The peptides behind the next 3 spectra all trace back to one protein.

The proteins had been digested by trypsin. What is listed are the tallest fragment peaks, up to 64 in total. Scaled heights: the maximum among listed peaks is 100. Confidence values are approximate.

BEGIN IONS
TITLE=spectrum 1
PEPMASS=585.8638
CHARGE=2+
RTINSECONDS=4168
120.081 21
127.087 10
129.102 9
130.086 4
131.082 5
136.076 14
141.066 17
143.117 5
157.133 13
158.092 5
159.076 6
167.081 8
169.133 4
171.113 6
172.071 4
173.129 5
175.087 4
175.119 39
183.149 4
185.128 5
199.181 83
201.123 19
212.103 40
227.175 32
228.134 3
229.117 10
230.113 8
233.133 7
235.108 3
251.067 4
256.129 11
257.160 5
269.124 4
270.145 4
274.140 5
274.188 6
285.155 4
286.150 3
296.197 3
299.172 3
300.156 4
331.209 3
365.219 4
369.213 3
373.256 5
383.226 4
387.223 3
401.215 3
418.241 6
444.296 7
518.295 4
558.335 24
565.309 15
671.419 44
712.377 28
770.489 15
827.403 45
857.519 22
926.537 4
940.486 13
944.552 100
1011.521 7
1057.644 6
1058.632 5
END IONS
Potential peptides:
- LLSSVLNAVVR	0.99
Assigned peaks: 175.119 is y1+, 274.188 is y2+, 373.256 is y3+, 444.296 is y4+, 558.335 is y5+, 671.419 is y6+, 770.489 is y7+, 857.519 is y8+, 944.552 is y9+, 1057.644 is y10+, 227.175 is b2+, 158.092 is y1-NH3+, 257.160 is y2-NH3+, 926.537 is y9-H2O+, 296.197 is b3-H2O+, 383.226 is b4-H2O+, 199.181 is a2+, 143.117 is internal AV-CO, 171.113 is internal AV, 173.129 is internal LS-CO, 201.123 is internal LS, 228.134 is internal LN, 256.129 is internal SSV-H2O, 274.140 is internal SSV, 285.155 is internal NAV, 299.172 is internal LNA, 387.223 is internal LSSV
Another precursor seems to contribute: GTAIDFFSGVR, 2+, precursor 585.30. Ions: 159.076 is b2+, 230.113 is b3+, 331.209 is y3+, 418.241 is y4+, 565.309 is y5+, 712.377 is y6+, 827.403 is y7+, 940.486 is y8+, 1011.521 is y9+

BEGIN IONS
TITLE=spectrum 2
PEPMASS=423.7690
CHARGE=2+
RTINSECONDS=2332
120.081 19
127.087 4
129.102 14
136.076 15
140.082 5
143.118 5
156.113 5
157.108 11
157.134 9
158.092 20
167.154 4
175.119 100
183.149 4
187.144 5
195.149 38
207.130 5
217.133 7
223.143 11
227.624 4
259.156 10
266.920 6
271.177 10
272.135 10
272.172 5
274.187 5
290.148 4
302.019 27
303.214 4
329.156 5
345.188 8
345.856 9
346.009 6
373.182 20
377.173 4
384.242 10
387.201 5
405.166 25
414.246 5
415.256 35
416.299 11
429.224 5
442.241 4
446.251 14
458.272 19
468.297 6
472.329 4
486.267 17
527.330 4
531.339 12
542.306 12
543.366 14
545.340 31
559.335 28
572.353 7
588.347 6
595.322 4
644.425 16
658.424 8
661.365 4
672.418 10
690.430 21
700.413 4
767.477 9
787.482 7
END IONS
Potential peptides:
- RFAALLR	0.99
Assigned peaks: 175.119 is y1+, 472.329 is y4+, 543.366 is y5+, 690.430 is y6+, 446.251 is b4+, 559.335 is b5+, 672.418 is b6+, 157.108 is y1-H2O+, 158.092 is y1-NH3+, 271.177 is y2-NH3+, 429.224 is b4-NH3+, 542.306 is b5-NH3+, 531.339 is a5+, 644.425 is a6+, 415.256 is precursor-NH3++, 290.148 is internal FAA, 120.081 is immonium F

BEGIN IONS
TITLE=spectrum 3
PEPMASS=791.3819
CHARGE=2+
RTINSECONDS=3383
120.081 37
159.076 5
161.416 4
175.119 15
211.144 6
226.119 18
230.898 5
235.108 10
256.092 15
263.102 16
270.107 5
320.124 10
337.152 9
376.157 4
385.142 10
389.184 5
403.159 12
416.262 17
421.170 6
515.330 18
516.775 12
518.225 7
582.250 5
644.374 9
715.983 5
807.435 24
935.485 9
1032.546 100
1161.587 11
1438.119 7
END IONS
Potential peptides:
- FDGTEPQYEVGAIR	0.99
Assigned peaks: 175.119 is y1+, 416.262 is y4+, 515.330 is y5+, 644.374 is y6+, 807.435 is y7+, 935.485 is y8+, 1032.546 is y9+, 516.775 is y9++, 1161.587 is y10+, 263.102 is b2+, 320.124 is b3+, 421.170 is b4+, 403.159 is b4-H2O+, 235.108 is a2+, 159.076 is internal GT, 226.119 is internal PQ, 389.184 is internal PQY, 518.225 is internal EPQY, 120.081 is immonium F

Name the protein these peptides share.
Uncharacterized protein (PTSG_10041, F2UPC1, Salpingoeca rosetta).

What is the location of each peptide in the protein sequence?
FDGTEPQYEVGAIR (53-66), LLSSVLNAVVR (67-77), RFAALLR (681-687).

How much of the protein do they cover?
Coverage = 32/915 residues = 3%.